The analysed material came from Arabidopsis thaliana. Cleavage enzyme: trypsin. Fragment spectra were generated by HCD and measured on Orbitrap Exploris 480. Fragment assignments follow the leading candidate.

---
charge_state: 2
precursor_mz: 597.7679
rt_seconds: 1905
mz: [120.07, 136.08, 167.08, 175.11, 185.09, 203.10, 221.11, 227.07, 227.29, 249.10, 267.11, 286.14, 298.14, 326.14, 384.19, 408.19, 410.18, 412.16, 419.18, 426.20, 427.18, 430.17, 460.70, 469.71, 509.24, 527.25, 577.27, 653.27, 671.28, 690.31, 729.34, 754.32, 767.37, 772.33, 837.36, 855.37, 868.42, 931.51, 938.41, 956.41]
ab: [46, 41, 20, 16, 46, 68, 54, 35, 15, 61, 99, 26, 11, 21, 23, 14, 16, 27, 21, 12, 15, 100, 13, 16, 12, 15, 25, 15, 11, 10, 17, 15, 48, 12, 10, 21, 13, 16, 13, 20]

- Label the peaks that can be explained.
  y1 120.07, Imm-Y 136.08, y2-H2O 203.10, y2 221.11, b2-H2O 249.10, b2 267.11, b3-H2O 412.16, b3 430.17, b6-H2O 653.27, b6 671.28, b7-H2O 754.32, b7 772.33, b8-H2O 855.37, b9-H2O 956.41

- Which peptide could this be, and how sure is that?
  - EHYPGSTTTTT (99%)

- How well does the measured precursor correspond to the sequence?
  The mass error is +1.0 ppm, as the calculated m/z is 597.7673.

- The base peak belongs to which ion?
  For m/z 430.17, the assignment is b3: the first 3 residues (EHY), charge 1+.

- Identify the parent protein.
  Late embryogenesis abundant protein 29 (LEA29, Q9LW12), residues 199 to 209; the same sequence is also encoded elsewhere (other genes: 1).

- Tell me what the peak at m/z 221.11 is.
  m/z 221.11 is due to y2, that is, the last 2 residues (TT), charge 1+.